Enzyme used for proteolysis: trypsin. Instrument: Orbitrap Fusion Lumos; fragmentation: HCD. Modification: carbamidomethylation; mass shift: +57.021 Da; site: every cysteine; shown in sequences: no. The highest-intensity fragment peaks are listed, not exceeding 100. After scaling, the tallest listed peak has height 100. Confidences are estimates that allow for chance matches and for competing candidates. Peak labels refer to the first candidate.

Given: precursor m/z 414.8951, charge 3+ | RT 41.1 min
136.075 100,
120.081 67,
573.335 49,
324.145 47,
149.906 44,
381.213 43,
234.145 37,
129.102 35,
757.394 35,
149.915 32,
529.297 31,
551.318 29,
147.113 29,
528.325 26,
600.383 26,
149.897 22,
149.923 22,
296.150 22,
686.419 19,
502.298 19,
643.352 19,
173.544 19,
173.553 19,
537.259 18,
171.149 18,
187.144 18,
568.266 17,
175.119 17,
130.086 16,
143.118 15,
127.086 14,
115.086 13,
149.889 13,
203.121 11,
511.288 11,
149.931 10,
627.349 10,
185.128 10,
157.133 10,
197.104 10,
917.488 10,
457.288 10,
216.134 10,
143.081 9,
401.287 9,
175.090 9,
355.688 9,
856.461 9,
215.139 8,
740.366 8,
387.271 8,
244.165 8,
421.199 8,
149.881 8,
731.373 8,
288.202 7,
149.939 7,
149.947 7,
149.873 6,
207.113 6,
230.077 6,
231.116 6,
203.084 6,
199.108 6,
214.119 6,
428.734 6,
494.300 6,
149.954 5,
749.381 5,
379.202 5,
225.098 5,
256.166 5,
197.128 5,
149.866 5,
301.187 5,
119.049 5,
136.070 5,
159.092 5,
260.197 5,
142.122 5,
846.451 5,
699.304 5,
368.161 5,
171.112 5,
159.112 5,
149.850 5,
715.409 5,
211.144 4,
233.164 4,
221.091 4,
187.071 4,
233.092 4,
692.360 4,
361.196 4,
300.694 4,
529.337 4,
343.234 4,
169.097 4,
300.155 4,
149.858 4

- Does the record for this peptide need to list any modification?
  Nope.

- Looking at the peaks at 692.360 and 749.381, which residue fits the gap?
  gap=57.021; residue=glycine (G); residue mass=57.021

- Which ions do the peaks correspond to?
  147.113 [y1], 234.145 [y2], 381.213 [y3], 494.300 [y4], 551.318 [y5], 343.234 [b3], 529.297 [b5], 692.360 [b6], 749.381 [b7], 129.102 [y1-H2O], 130.086 [y1-NH3], 216.134 [y2-H2O], 511.288 [b5-H2O], 731.373 [b7-H2O], 300.155 [internal LAD], 120.081 [imm F], 136.075 [imm Y]

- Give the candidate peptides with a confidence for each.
  KTLADYGIFSK
How sure: very high, 99%
Could also be: nothing close

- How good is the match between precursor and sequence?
  The computed m/z is 414.8958; the error is therefore -1.7 ppm.

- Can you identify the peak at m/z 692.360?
  Peak at m/z 692.360, assigned b6: the first 6 residues (KTLADY), charge 1+.